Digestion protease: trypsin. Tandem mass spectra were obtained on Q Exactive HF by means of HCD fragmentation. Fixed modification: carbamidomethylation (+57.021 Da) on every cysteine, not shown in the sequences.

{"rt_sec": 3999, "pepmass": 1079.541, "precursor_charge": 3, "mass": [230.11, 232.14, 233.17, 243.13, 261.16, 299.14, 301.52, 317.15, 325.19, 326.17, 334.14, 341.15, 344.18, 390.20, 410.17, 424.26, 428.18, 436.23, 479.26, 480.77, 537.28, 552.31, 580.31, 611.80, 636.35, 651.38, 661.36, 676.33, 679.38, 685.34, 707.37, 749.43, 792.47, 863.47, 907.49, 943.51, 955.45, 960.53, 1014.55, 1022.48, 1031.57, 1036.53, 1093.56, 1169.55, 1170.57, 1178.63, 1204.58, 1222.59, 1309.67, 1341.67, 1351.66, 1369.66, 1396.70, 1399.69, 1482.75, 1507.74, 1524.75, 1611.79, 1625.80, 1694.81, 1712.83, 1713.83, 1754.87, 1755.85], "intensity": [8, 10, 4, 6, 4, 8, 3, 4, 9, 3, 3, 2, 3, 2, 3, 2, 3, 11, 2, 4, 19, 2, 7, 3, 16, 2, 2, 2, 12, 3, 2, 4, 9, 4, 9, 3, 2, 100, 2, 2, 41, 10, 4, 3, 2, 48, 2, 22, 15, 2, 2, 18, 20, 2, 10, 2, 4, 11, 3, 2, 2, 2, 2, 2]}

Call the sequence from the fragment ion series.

The precursor sits at m/z 1079.541 with charge 3+, so the neutral mass is 3235.601 Da.

y-ion ladder, read starting at the C-terminus, from H2O plus a proton (19.018):
y2 232.14: +213.12 = possibly G + R, or N + V
y4 436.23: +204.09 = possibly F + G
y5 537.28: +101.05 = T
y6 636.35: +99.07 = V
y7 749.43: +113.08 = L/I
y8 863.47: +114.04 = N
y9 960.53: +97.06 = P
y10 1031.57: +71.04 = A
y11 1178.63: +147.06 = F
y12 1309.67: +131.04 = M
y13 1396.70: +87.03 = S
y14 1524.75: +128.05 = Q
y15 1625.80: +101.05 = T
Intact peptide (MH+) less the final y ion: 1610.81 = residues left unassigned

b ladder, read from the N-terminal end, beginning with a proton (1.007):
b? 580.31: +579.30 = residues left unassigned
b? 679.38: +99.07 = V
b? 792.47: +113.09 = L/I
b? 907.49: +115.02 = D
b? 1036.53: +129.04 = E
b? 1093.56: +57.03 = G
b? 1222.59: +129.03 = E
b? 1369.66: +147.07 = F
b? 1482.75: +113.09 = L/I
b? 1611.79: +129.04 = E
b? 1712.83: +101.04 = T

Sequence with mass gaps: {579.30}VLDEGEFLETQSMFAPNLVT{204.09}{213.12}. L is written for L/I.

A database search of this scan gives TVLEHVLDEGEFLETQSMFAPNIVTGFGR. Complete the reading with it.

579.30 Da is TVLEH, whose residues add up to 579.302.
204.09 Da is GF, whose residues add up to 204.090.
213.12 Da is GR, whose residues add up to 213.123.
The peptide's calculated mass is 3235.586 Da.

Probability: 0.99
Peak assignments: 230.11 -> internal-TQ, 232.14 -> y2, 233.17 -> internal-FL-CO, 243.13 -> internal-LE, 261.16 -> internal-FL, 299.14 -> internal-TQS-H2O, 317.15 -> internal-TQS, 325.19 -> internal-PNI, 326.17 -> internal-LET-H2O, 334.14 -> internal-GEF, 344.18 -> internal-LET, 390.20 -> internal-EFL, 424.26 -> internal-PNIV, 436.23 -> y4, 479.26 -> internal-VLEH, 480.77 -> y9++, 537.28 -> y5, 552.31 -> a5, 580.31 -> b5, 611.80 -> b11++, 636.35 -> y6, 651.38 -> a6, 661.36 -> b6-H2O, 676.33 -> b12-H2O++, 679.38 -> b6, 685.34 -> b12++, 749.43 -> y7, 792.47 -> b7, 863.47 -> y8, 907.49 -> b8, 943.51 -> y9-NH3, 960.53 -> y9, 1031.57 -> y10, 1036.53 -> b9, 1093.56 -> b10, 1178.63 -> y11, 1204.58 -> b11-H2O, 1222.59 -> b11, 1309.67 -> y12, 1341.67 -> b24-H2O++, 1351.66 -> b12-H2O, 1369.66 -> b12, 1396.70 -> y13, 1482.75 -> b13, 1507.74 -> y14-NH3, 1524.75 -> y14, 1611.79 -> b14, 1625.80 -> y15, 1712.83 -> b15, 1713.83 -> b15 M+1